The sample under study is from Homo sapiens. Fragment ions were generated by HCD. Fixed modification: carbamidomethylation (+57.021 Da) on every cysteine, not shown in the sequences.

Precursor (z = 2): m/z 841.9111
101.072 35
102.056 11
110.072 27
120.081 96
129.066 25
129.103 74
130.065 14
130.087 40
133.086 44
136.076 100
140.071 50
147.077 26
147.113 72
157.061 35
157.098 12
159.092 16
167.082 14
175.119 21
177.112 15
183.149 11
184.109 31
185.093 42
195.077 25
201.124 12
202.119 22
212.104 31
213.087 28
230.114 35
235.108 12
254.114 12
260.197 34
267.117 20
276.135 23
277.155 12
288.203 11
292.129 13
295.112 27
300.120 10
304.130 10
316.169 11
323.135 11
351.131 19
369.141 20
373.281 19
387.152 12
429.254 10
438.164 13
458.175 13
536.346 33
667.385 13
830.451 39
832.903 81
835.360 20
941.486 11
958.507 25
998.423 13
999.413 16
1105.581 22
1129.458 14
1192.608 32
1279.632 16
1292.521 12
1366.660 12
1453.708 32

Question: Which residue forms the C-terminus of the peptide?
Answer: It is lysine (K).

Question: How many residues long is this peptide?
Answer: 14 residues long.

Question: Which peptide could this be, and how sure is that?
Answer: QTSSSSFQYMYLLK (near certain)

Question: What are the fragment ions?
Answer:
* 147.11 = y1
* 260.20 = y2
* 373.28 = y3
* 536.35 = y4
* 667.39 = y5
* 830.45 = y6
* 958.51 = y7
* 1105.58 = y8
* 1192.61 = y9
* 1279.63 = y10
* 1453.71 = y12
* 230.11 = b2
* 129.10 = y1-18
* 130.09 = y1-17
* 941.49 = y7-17
* 212.10 = b2-18
* 213.09 = b2-17
* 300.12 = b3-17
* 387.15 = b4-17
* 835.36 = b8-18
* 998.42 = b9-18
* 999.41 = b9-17
* 1129.46 = b10-18
* 1292.52 = b11-18
* 101.07 = a1
* 202.12 = a2
* 832.90 = prec-18^2+
* 235.11 = internal-SF
* 267.12 = internal-YM-28
* 276.14 = internal-FQ
* 277.16 = internal-YL
* 292.13 = internal-QY
* 295.11 = internal-YM
* 458.18 = internal-YMY
* 120.08 = immonium F
* 136.08 = immonium Y

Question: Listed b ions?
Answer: b2.

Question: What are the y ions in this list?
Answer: y1, y2, y3, y4, y5, y6, y7, y8, y9, y10 and y12.

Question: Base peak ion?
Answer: That's immonium Y at m/z 136.076, in other words the immonium ion of tyrosine.

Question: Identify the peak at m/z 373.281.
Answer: m/z 373.281 is y3: the last 3 residues (LLK), charge 1+.